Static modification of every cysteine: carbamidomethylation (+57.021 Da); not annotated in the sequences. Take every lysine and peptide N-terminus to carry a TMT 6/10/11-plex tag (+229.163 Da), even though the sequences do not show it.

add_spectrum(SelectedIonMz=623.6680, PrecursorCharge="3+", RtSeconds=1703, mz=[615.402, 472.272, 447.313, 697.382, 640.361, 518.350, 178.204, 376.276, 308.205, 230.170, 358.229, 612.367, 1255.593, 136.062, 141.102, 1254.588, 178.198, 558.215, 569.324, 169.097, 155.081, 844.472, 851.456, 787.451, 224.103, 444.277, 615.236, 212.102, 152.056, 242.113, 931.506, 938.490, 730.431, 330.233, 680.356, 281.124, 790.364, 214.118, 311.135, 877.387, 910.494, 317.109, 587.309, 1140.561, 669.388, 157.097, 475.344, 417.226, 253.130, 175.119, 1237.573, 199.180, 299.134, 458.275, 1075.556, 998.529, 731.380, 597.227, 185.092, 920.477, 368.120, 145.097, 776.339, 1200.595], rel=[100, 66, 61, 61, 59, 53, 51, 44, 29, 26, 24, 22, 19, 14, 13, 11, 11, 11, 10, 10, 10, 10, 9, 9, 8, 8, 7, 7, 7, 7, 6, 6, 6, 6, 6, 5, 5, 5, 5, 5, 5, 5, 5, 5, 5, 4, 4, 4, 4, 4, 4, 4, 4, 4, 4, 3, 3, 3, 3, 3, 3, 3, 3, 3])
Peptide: QNPAGPGSSGGDPAAK [very high]
Formula: C73[13C]8H131N21[15N]2O27
Theoretical neutral mass: 1867.9794 Da
Matched intensity: 77%
Organism: Mus musculus
Observed mass: 1867.982 Da
Stretches of unproven order: none
Peak identities: {"internal PA-CO": 141.102, "internal GP": 155.081, "internal PA": 169.097, "internal NP": 212.102, "internal PGS-H2O": 224.103, "whole tag": 230.170, "internal PGS": 242.113, "internal GPGS": 299.134, "y4++": 308.205, "internal SGGD": 317.109, "a1": 330.233, "b1": 358.229, "y1": 376.276, "a2": 444.277, "y2": 447.313, "b2": 472.272, "y3": 518.350, "b3": 569.324, "a4": 612.367, "y4": 615.402, "b4": 640.361, "a5": 669.388, "b5-NH3": 680.356, "b5": 697.382, "y5": 730.431, "y6": 787.451, "y7": 844.472, "b7": 851.456, "a8": 910.494, "b8-H2O": 920.477, "y8": 931.506, "b8": 938.490, "y10": 1075.556, "b12-NH3": 1237.573, "b12": 1254.588}

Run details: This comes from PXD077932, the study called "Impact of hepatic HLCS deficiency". The biological source of the sample is Mus musculus. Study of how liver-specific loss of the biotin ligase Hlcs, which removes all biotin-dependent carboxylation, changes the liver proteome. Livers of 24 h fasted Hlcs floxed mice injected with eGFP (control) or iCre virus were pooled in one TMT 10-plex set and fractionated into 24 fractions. Experimental condition: run type: fraction series; material: liver; genotype: Hlcs floxed; time: 24 h fasted; tmt mix: eGFP-injected control and iCre-injected Hlcs liver knockout; fraction: 18. Protein digestion was performed with trypsin. Instrument: Orbitrap Fusion Lumos (fragmentation by HCD).